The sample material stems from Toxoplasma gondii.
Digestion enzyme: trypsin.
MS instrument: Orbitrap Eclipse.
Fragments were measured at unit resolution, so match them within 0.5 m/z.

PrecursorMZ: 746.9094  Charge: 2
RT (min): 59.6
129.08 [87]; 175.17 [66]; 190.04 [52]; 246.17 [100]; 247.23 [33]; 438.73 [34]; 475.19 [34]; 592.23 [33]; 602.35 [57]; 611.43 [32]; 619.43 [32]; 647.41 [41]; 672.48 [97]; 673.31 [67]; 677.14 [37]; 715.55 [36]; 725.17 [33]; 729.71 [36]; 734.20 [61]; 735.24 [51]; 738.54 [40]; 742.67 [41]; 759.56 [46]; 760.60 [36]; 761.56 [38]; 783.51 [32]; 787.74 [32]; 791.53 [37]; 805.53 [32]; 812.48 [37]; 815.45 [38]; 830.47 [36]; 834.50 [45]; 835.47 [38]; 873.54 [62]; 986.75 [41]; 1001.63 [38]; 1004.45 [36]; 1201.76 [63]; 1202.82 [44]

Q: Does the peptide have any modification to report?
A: None.

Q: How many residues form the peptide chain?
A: Residues: 15.

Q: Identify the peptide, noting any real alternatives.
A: KYSGALSALGALDAR - almost certain, 99%

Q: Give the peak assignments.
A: 175.17 = y(1), 246.17 = y(2), 602.35 = y(6), 715.55 = y(7), 873.54 = y(9), 986.75 = y(10), 1001.63 = b(11)-H2O, 1201.76 = y(13), 1202.82 = y(13)+i

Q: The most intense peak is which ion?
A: Peak m/z 246.17 -> y(2): the last 2 residues (AR), charge 1+.

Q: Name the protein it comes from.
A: Uncharacterized protein (TGME49_243930, S8F712), residues 644 to 658.